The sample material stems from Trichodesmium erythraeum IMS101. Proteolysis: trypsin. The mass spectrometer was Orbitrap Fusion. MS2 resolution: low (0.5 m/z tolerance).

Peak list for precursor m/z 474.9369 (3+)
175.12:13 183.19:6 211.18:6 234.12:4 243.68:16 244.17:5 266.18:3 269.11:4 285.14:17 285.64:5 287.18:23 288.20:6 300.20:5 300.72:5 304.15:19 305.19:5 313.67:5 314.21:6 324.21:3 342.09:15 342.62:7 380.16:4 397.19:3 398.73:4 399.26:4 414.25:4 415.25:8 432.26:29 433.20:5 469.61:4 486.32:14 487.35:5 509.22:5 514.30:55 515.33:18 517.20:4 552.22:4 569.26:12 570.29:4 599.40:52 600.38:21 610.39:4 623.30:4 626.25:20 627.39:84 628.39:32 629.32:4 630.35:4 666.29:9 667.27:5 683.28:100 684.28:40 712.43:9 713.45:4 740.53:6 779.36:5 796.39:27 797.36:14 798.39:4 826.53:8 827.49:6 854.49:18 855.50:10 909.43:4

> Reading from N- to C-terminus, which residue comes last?
R (arginine).

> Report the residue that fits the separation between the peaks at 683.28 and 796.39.
Observed 113.11, residue mass 113.08, matched to leucine or isoleucine (L/I).

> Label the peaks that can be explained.
175.12: y1 | 285.14: y4 2+ | 287.18: b2-NH3 or y2-NH3 | 304.15: y2 or b2 | 342.09: y6 2+ | 398.73: y7 2+ | 414.25: y3-H2O | 415.25: y3-NH3 | 432.26: y3 | 433.20: y3 iso1 | 486.32: a4 | 514.30: b4 | 515.33: b4 iso1 | 569.26: y4 | 570.29: y4 iso1 | 599.40: a5 | 610.39: b5-NH3 | 626.25: y5 | 627.39: b5 | 628.39: b5 iso1 | 666.29: y6-NH3 | 667.27: y6-NH3 iso1 | 683.28: y6 | 684.28: y6 iso1 | 740.53: b6 | 796.39: y7 | 797.36: y7 iso1 | 854.49: b8 | 855.50: b8 iso1 | 909.43: y8

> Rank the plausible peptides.
FRPLLIGGHQER (prob. 0.99)

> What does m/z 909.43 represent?
The peak at m/z 909.43 is assigned to y8, which represents the last 8 residues (LIGGHQER), charge 1+.

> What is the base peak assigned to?
The peak at m/z 683.28 is assigned to y6, which represents the last 6 residues (GGHQER), charge 1+.